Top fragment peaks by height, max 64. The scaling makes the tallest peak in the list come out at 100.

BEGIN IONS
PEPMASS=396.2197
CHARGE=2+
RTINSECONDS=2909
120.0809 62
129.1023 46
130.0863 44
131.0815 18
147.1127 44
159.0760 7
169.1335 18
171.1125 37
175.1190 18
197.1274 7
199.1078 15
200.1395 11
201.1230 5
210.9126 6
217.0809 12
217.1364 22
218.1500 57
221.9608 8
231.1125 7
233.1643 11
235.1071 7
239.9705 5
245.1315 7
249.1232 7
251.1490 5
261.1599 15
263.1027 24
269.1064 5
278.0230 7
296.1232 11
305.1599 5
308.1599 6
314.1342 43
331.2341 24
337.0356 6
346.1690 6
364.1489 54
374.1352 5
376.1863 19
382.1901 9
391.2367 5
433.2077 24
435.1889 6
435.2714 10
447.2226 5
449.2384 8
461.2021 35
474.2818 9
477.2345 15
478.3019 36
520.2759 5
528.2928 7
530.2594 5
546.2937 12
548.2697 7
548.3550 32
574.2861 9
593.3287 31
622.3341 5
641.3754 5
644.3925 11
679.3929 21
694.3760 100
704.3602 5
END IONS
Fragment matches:
  147.1127 y1
  218.1500 y2
  331.2341 y3
  478.3019 y4
  593.3287 y5
  694.3760 y6
  199.1078 b2
  314.1342 b3
  461.2021 b4
  574.2861 b5
  129.1023 y1-H2O
  130.0863 y1-NH3
  200.1395 y2-H2O
  201.1230 y2-NH3
  296.1232 b3-H2O
  171.1125 a2
  433.2077 a4
  546.2937 a5
  217.0809 int TD
  233.1643 int FL-CO
  235.1071 int DF-CO
  261.1599 int FL
  263.1027 int DF
  364.1489 int TDF
  376.1863 int DFL
  447.2226 int DFLA
  477.2345 int TDFL
  120.0809 imm F
Call: PTDFLAK
Match confidence: high, 99%
Also possible: none
Chemical formula: C37H58N8O11
Theoretical neutral mass: 790.4225 Da
Precursor mass error: +3.0 ppm
Explained intensity: 71%
Bonds covered: 6 of 6
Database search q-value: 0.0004
Protein: Leucine-rich PPR motif-containing protein, mitochondrial (LRPPRC, P42704)
Protein positions: 181-187
Protein's organism: Homo sapiens
Neutral mass: 790.425 Da
Cleavage: one end was not made by the enzyme

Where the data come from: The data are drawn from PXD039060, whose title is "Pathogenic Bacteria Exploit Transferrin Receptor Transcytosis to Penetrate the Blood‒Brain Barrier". Organism of origin: Homo sapiens. The study asks how meningitis-causing bacteria (NMEC, GBS and SPN) cross the blood-brain barrier, testing whether bacteria-containing vesicles fuse with transferrin receptor vesicles to allow transcytosis in human brain microvascular endothelial cells. Bacteria-containing vesicles were isolated magnetically from infected cells for proteomic analysis. Enzymatic digestion was performed using trypsin. Note that the data were acquired on Q Exactive HF with HCD fragmentation.